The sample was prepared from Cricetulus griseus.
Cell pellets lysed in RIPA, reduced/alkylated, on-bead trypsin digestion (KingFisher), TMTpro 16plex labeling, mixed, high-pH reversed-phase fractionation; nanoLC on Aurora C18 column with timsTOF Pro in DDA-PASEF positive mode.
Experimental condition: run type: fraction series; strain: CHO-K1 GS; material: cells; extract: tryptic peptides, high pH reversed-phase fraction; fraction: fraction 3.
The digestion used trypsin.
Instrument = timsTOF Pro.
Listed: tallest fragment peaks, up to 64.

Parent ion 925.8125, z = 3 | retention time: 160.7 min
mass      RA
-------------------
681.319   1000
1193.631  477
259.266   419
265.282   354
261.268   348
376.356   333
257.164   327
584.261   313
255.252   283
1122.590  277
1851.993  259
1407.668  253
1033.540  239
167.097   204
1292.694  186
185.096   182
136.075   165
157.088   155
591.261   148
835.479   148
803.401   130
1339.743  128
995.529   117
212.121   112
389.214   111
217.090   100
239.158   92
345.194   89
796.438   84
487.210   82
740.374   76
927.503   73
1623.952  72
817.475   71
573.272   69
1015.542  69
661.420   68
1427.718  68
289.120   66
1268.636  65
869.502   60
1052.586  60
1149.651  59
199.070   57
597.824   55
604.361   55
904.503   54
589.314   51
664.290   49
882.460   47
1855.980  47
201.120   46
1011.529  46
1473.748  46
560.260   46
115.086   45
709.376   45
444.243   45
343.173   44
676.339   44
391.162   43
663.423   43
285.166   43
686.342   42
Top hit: [TMTpro]-VLSGSSSEAAVPSVC[Carbamidomethyl]FLVPPPNQE
Confidence in the match: 0.90
Lower-ranked matches: n/a
Molecular formula: C116[13C]7H196N28[15N]2O40S
Monoisotopic mass: 2774.4121 Da
Explained intensity: 33%
Bond coverage: 8 of 23
Measured neutral mass: 2774.416 Da
Stretches of unproven order: V1-G4, S7-A9, P12-V18, P21-E24
Assigned peaks: 487.210 y4, 584.261 y5, 681.319 y6, 661.420 b4, 835.479 b6, 1122.590 b9, 1193.631 b10, 1292.694 b11, 664.290 y6-NH3, 817.475 b6-H2O, 904.503 b7-H2O, 1033.540 b8-H2O